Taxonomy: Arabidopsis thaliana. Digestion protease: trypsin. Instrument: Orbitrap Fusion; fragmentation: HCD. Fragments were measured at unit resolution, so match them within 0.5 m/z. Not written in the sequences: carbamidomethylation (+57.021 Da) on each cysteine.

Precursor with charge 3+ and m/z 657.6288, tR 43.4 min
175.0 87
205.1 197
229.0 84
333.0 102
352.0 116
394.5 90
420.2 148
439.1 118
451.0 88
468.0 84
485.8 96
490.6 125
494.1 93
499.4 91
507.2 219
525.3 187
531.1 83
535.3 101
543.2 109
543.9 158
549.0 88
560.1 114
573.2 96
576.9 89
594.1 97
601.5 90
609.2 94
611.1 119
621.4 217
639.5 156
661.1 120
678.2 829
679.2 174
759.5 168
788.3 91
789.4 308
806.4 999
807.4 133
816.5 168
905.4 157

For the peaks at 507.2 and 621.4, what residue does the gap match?
For a gap of 114.2, the match is asparagine (N), with residue mass 114.0.

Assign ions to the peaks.
175.0: y1
333.0: y3
420.2: y4
507.2: y5
621.4: y6
678.2: y7
806.4: y8
905.4: y9
205.1: b2
352.0: b3
439.1: b4
788.3: y8-H2O
789.4: y8-NH3
535.3: b6-H2O
679.2: y7 isotope
807.4: y8 isotope

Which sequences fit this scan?
FGFSGGGNNNNVQGNSSGTR (99%)

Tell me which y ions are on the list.
y1, y3, y4, y5, y6, y7, y8 and y9.